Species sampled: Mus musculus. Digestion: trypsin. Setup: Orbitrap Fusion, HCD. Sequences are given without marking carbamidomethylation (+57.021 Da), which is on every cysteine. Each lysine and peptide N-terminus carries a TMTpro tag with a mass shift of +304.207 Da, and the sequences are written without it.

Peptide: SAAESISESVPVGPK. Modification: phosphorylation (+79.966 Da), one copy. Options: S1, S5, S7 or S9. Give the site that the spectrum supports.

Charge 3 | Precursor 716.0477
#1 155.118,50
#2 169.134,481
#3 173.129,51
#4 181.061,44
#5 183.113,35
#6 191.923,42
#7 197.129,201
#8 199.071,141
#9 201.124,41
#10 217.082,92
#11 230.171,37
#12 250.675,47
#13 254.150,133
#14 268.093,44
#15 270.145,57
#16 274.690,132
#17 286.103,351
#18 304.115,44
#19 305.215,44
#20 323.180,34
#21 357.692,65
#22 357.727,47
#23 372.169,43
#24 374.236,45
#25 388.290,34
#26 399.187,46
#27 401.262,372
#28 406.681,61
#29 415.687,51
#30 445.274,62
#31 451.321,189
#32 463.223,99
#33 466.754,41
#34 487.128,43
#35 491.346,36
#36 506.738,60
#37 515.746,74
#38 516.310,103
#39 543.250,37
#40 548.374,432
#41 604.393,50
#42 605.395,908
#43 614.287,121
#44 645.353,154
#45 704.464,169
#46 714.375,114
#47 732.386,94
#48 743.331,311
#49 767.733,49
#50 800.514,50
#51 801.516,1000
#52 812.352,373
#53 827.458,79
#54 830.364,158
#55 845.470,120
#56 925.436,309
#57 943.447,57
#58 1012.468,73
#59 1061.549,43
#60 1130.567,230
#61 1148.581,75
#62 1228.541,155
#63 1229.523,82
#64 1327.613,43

Checked against b2 at 543.250, b3 at 614.287 and b4 at 743.331: S1 fits, no fit for S5. Supporting ion data: b3 at 614.287, b4 at 743.331 and b5 at 830.364. Fit: S1, not S7. The ions b3 at 614.287, b4 at 743.331 and b5 at 830.364 fit S1 and not S9. The site is S1, and the peptide is written S(ph)AAESISESVPVGPK.

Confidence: 0.99
Fragment ions: y5 801.516, y3 605.395, internal-VP-CO 169.134, y2 548.374, b5-H2O 812.352, y5(2+) 401.262, internal-SES-H2O 286.103, b4 743.331, b6-H2O 925.436, internal-VP 197.129, y1 451.321, y4 704.464, b5 830.364, b9-H2O 1228.541, b4-H3PO4 645.353, internal-ES-H2O 199.071, internal-PVG 254.150, y2(2+) 274.690, b3 614.287, b6-H3PO4 845.470, b3-H3PO4 516.310, b5-H3PO4 732.386, internal-ES 217.082, b9-H3PO4 1148.581, b7-H2O 1012.468, b2-H3PO4 445.274, b6 943.447, internal-SI-CO 173.129, cleaved tag 305.215, internal-SES 304.115, b8-H3PO4 1061.549, b10-H2O 1327.613, internal-SI 201.124, b2 543.250, internal-SI-H2O 183.113